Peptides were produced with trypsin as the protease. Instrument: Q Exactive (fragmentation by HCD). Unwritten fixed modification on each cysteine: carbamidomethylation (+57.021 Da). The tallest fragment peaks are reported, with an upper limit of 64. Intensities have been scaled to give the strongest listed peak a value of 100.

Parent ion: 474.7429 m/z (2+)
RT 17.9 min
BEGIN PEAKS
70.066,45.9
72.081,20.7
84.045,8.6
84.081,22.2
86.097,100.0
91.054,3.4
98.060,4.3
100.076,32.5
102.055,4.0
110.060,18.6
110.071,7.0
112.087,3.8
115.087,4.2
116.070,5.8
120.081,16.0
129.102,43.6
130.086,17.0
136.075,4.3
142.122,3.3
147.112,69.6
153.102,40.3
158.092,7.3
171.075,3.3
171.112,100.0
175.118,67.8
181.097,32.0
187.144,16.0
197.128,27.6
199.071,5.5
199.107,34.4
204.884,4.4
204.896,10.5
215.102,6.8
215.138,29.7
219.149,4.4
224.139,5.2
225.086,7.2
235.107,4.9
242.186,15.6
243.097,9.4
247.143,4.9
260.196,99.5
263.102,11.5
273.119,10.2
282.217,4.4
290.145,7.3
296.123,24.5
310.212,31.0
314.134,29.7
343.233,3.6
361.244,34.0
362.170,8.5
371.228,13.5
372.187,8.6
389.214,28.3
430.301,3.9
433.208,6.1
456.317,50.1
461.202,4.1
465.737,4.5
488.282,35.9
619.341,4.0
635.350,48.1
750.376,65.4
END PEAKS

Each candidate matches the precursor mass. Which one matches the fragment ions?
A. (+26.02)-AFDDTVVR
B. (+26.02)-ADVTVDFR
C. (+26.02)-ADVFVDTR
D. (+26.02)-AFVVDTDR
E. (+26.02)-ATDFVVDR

It's E: (+26.02)-ATDFVVDR. Matched ions (b and y): 2 for A, 2 for B, 2 for C, 3 for D and 10 for E.

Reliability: fairly high
Matched peaks:
ion	m/z
a1	70.066
imm(V)	72.081
b1	98.060
imm(R-NH3)	112.087
imm(F)	120.081
y1-NH3	158.092
a2	171.112
y1	175.118
b2-H2O	181.097
b2	199.107
internal VD	215.102
internal FV-CO	219.149
internal DF-CO	235.107
internal FV	247.143
internal DF	263.102
y2-NH3	273.119
y2	290.145
b3-H2O	296.123
b3	314.134
internal DFV	362.170
y3-NH3	372.187
y3	389.214
a4	433.208
b4	461.202
parent-H2O++	465.737
y4	488.282
y5	635.350
y6	750.376